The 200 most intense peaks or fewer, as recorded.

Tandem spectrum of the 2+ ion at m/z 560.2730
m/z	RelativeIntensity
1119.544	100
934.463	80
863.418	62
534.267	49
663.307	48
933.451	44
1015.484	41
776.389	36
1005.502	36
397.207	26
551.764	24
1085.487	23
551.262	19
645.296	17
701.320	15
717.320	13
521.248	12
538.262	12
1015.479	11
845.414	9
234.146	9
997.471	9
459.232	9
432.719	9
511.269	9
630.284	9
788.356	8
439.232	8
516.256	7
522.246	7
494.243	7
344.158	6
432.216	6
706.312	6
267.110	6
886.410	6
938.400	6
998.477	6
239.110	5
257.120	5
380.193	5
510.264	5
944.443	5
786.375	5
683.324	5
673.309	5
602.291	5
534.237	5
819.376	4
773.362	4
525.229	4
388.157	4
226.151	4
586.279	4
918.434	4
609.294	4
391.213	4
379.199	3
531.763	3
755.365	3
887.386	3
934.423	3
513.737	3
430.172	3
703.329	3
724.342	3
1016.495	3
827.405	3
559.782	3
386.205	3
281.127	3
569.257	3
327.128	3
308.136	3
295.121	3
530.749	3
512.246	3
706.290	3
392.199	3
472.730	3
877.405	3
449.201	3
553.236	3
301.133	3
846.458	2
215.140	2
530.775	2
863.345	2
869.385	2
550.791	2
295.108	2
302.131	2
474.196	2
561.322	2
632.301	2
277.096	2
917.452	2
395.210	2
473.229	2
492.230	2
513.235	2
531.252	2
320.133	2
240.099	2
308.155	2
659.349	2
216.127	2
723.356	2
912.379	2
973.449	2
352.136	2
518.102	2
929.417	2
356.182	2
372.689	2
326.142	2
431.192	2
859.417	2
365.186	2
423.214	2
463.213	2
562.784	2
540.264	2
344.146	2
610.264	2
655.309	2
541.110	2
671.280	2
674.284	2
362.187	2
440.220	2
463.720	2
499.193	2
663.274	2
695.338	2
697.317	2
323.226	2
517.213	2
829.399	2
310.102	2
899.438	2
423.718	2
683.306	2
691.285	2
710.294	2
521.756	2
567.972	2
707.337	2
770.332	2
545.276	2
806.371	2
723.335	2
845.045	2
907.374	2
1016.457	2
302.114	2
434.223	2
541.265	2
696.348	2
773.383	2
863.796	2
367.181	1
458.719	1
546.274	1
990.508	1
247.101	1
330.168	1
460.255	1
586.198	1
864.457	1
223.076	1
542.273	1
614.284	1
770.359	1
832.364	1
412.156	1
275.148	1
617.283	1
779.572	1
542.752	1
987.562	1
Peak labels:
| m/z | ion |
|---|---|
| 234.146 | y2 |
| 397.207 | y3 |
| 534.267 | y4 |
| 663.307 | y5 |
| 776.389 | y6 |
| 863.418 | y7 |
| 432.216 | y7++ |
| 934.463 | y8 |
| 1005.502 | y9 |
| 257.120 | b3 |
| 344.158 | b4 |
| 586.279 | b6 |
| 723.335 | b7 |
| 886.410 | b8 |
| 973.449 | b9 |
| 379.199 | y3-H2O |
| 516.256 | y4-H2O |
| 645.296 | y5-H2O |
| 380.193 | y6-NH3++ |
| 845.414 | y7-H2O |
| 423.214 | y7-H2O++ |
| 917.452 | y8-NH3 |
| 494.243 | y9-H2O++ |
| 239.110 | b3-H2O |
| 240.099 | b3-NH3 |
| 326.142 | b4-H2O |
| 327.128 | b4-NH3 |
| 439.232 | b5-H2O |
| 440.220 | b5-NH3 |
| 569.257 | b6-NH3 |
| 706.312 | b7-NH3 |
| 869.385 | b8-NH3 |
| 551.262 | precursor-H2O++ |
| 551.764 | precursor-NH3++ |
| 1119.544 | precursor |
| 267.110 | internal EH |
| 330.168 | internal SIE |
| 430.172 | internal EHY |
| 423.718 | y7-H2O++ M+1 |
Peptide: NAASIEHYSK
Posterior probability: 0.99
Elemental formula: C48H74N14O17
Error: -3.7 ppm
Share of listed intensity explained: 54%
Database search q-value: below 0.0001
Measured neutral mass: 1118.531 Da
Order taken from the database: none

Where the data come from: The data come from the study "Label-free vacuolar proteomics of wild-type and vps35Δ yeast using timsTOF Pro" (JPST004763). Derived from Saccharomyces cerevisiae. Vacuoles were isolated from wild-type and vps35 deletion Saccharomyces cerevisiae grown to stationary phase and analysed by label-free proteomics. The aim was to identify retromer cargoes that accumulate in vacuoles when the retromer subunit Vps35 is missing. Experimental condition: strain: BY4741; material: isolated vacuoles; genotype: wild type; time: stationary phase. Proteins were digested with trypsin. Instrument | timsTOF Pro.